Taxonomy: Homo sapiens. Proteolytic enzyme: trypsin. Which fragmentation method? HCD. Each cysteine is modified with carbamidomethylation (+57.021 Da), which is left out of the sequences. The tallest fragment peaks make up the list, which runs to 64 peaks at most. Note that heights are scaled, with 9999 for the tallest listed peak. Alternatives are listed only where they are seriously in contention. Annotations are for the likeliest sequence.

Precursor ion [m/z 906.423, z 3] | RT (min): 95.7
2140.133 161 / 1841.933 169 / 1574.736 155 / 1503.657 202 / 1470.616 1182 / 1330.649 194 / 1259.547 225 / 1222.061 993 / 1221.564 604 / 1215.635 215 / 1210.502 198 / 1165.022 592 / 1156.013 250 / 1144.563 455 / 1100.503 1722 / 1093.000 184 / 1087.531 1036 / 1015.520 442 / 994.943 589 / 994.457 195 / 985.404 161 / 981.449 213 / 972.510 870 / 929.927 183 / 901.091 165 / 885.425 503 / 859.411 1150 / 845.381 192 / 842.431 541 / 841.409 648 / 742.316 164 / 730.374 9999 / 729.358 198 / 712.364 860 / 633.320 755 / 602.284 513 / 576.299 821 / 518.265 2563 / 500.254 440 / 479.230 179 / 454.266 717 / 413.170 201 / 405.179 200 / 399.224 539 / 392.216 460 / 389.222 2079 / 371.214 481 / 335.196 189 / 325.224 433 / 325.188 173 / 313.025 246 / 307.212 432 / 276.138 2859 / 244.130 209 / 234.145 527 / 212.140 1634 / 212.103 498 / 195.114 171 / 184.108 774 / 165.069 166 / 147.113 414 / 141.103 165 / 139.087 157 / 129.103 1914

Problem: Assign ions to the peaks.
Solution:
  147.113 y1
  234.145 y2
  335.196 y3
  392.216 y4
  576.299 y6
  633.320 y7
  730.374 y8
  859.411 y9
  972.510 y10
  1087.531 y11
  1215.635 y12
  1330.649 y13
  1574.736 y15
  845.381 y16++
  994.943 y19++
  1100.503 y21++
  1165.022 y22++
  1221.564 y23++
  276.138 b2
  389.222 b3
  195.114 b3++
  518.265 b4
  729.358 b6
  929.927 b16++
  994.457 b17++
  129.103 y1-H2O
  712.364 y8-H2O
  841.409 y9-H2O
  1156.013 y22-H2O++
  212.140 b2-CH4SO
  325.224 b3-CH4SO
  371.214 b3-H2O
  454.266 b4-CH4SO
  500.254 b4-H2O
  184.108 int. PN-CO
  212.103 int. PN
  244.130 int. DK
  325.188 int. PNL
  1222.061 y23++ iso1

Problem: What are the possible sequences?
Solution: M[+15.9949]KLEPNLGEDDEDKDLEPGPSGTSK
Match probability: 99%
Lower-ranked matches: n/a

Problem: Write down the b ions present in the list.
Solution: b2, b3, b4, b6, b16 and b17.

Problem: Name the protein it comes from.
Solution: Symplekin (SYMPK, Q92797), residues 360 to 384.

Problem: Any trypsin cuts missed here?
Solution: Missed sites: 2, after K2 and K14.